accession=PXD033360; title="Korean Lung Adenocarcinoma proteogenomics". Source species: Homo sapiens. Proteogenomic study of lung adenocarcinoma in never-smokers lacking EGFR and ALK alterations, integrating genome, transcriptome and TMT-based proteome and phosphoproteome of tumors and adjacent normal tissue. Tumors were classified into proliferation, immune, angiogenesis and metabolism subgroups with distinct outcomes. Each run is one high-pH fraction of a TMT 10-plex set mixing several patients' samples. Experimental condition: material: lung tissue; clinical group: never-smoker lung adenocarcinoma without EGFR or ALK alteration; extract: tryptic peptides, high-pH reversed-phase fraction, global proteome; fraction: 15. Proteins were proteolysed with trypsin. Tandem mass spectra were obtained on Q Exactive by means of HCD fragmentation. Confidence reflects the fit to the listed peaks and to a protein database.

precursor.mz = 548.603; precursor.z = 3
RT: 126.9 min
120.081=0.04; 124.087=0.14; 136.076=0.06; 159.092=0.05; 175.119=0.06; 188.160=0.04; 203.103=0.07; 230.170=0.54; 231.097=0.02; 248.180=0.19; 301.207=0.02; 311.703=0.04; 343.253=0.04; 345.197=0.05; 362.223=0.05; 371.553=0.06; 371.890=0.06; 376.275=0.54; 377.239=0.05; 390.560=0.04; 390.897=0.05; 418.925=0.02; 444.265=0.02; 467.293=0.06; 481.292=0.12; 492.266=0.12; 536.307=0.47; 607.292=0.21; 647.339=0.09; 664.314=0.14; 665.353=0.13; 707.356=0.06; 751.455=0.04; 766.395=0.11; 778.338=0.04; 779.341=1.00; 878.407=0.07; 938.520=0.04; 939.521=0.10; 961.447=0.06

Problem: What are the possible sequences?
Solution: [TMT6plex]-FDDGDVTEC[Carbamidomethyl]K[TMT6plex] [0.99]

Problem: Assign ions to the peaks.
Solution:
b5 779.341
y1 376.275
intact tag 230.170
y2 536.307
b3 607.292
b4 664.314
y3 665.353
b2 492.266
y4 766.395
y3-H2O 647.339
b6 878.407
internal TE-CO 203.103
b7-H2O 961.447
b1 377.239
immonium F 120.081
internal TE 231.097

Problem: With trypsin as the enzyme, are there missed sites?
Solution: Zero.

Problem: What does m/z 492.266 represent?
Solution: It is b2 at m/z 492.266: the first 2 residues (FD), charge 1+.

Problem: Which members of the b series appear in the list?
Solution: b1, b2, b3, b4, b5 and b6.

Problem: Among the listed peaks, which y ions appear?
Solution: y1, y2, y3 and y4.